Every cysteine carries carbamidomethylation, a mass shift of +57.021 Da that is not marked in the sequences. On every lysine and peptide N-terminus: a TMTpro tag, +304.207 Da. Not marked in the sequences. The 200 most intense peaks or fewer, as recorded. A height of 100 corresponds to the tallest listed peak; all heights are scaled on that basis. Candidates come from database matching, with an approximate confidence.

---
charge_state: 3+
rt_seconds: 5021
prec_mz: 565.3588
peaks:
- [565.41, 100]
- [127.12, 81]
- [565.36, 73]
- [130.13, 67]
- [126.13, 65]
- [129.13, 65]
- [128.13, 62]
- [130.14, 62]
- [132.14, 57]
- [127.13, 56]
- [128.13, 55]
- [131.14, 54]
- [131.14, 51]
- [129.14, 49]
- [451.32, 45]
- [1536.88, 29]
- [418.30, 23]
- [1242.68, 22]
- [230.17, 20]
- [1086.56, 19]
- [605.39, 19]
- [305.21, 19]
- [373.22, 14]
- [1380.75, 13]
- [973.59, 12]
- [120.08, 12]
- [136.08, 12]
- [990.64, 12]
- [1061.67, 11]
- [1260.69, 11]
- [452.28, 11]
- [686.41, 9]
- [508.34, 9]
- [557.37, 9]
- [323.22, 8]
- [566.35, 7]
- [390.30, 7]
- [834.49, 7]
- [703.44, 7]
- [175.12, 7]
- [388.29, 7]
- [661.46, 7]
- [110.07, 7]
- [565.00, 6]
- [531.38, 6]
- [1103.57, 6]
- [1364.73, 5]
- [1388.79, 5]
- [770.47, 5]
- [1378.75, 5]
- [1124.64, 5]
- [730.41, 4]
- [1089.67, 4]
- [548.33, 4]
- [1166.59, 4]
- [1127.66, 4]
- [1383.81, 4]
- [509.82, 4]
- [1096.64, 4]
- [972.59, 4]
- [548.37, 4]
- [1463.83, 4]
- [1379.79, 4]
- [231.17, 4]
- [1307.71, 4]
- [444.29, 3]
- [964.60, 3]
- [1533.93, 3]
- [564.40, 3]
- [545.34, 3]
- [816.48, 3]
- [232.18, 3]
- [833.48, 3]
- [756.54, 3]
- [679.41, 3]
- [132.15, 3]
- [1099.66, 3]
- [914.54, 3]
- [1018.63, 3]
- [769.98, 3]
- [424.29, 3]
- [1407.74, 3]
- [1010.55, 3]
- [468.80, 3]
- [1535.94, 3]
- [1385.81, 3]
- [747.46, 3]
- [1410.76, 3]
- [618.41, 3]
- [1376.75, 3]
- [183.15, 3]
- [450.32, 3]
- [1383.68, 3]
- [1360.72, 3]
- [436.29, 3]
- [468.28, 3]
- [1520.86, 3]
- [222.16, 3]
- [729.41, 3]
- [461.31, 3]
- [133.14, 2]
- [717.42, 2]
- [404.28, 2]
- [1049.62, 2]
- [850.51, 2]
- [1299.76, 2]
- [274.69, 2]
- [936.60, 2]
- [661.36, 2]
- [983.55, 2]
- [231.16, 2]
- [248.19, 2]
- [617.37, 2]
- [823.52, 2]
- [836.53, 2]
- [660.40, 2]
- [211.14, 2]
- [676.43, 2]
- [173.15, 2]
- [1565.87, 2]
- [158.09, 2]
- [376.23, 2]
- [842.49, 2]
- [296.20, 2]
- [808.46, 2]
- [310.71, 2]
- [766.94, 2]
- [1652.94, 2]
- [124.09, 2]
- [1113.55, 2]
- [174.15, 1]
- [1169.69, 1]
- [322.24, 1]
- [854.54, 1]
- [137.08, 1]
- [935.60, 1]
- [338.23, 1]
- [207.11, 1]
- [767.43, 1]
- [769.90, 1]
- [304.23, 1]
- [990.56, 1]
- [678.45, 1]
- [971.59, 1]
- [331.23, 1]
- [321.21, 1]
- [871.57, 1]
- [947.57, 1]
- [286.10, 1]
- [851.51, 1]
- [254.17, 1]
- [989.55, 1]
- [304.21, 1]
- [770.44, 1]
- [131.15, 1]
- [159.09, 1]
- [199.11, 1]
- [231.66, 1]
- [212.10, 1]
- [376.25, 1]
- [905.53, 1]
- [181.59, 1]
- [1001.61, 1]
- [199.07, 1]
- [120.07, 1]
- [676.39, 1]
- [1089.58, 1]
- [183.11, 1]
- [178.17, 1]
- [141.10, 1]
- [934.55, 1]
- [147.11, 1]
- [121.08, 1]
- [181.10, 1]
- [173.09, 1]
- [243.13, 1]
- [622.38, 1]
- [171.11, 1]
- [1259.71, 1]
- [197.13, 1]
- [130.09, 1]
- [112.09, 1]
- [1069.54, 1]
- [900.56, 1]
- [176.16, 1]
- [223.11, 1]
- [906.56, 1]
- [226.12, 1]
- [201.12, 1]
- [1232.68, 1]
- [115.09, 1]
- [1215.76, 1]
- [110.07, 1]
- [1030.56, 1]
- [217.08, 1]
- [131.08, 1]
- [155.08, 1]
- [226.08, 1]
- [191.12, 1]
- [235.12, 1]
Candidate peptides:
- RLPLSFAPGK (firm, 99%)
Mods: only the fixed ones
Elemental formula: C67[13C]14H134N16[15N]4O18
Monoisotopic mass: 1693.0536 Da
Precursor error: +0.6 ppm
Intensity explained: 56%
Stretches of unproven order: L2-S5
Peak assignments:
* 451.32 = y1
* 508.34 = y2
* 605.39 = y3
* 676.43 = y4
* 461.31 = b1
* 231.16 = b1^2
* 871.57 = b5
* 436.29 = b5^2
* 1018.63 = b6
* 509.82 = b6^2
* 1089.67 = b7
* 545.34 = b7^2
* 622.38 = b9^2
* 557.37 = b2-NH3
* 854.54 = b5-NH3
* 1001.61 = b6-NH3
* 1169.69 = b8-NH3
* 990.64 = a6
* 1061.67 = a7
* 112.09 = imm. R-NH3
* 120.08 = imm. F
* 305.21 = intact tag
* 126.13 = reporter
* 127.12 = reporter
* 127.13 = reporter
* 128.13 = reporter
* 128.13 = reporter
* 129.13 = reporter
* 129.14 = reporter
* 130.13 = reporter
* 130.14 = reporter
* 131.14 = reporter
* 131.14 = reporter
* 131.15 = reporter
* 132.14 = reporter
* 132.15 = reporter
* 133.14 = reporter
* 121.08 = imm. F 13C
* 231.66 = b1^2 13C

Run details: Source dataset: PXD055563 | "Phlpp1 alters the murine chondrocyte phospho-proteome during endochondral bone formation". Organism(s): Mus musculus. Sample details: material: chondrocytes; extract: total protein (unenriched); fraction: 01. Cleaved with trypsin. These spectra were measured on Orbitrap Fusion Lumos.